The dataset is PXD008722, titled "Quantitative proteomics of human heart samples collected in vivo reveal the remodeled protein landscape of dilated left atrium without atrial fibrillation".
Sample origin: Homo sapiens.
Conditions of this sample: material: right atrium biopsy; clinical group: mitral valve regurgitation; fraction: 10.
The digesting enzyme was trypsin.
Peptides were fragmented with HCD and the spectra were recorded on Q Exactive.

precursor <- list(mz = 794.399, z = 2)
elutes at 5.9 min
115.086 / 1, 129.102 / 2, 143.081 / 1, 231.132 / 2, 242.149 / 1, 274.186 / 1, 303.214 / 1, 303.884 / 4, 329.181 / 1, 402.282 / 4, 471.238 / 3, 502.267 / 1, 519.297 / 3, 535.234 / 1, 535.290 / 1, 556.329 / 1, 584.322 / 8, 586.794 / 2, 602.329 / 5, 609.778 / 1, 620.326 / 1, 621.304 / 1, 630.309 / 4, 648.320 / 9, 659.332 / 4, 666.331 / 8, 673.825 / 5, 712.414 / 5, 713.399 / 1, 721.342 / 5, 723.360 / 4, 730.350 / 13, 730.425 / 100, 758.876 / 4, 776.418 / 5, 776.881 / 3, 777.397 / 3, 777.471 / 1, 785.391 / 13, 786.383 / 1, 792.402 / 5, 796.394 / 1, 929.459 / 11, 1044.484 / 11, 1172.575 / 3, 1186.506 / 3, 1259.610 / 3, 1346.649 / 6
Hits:
- AAVSSKDHTC[+57.0215]EVRK, probability 99%
Formula: C64H110N22O23S
Theoretical neutral mass: 1586.7835 Da
Explained intensity: 35%
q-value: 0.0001
Source protein: Cardiomyopathy-associated protein 5 (CMYA5, Q8N3K9)
Observed mass: 1586.783 Da
Fragment ions: 115.09 [a2], 129.10 [y1-H2O], 143.08 [b2], 242.15 [b3], 303.21 [y2], 329.18 [b4], 402.28 [y3], 586.79 [y9++], 621.30 [y10-H2O++], 630.31 [y10++], 659.33 [b7], 673.83 [y11++], 721.34 [b13++], 723.36 [y12++], 758.88 [y13++], 785.39 [precursor-H2O++], 792.40 [y6], 796.39 [b8], 929.46 [y7], 1044.48 [y8], 1172.58 [y9], 1186.51 [b11], 1259.61 [y10], 1346.65 [y11]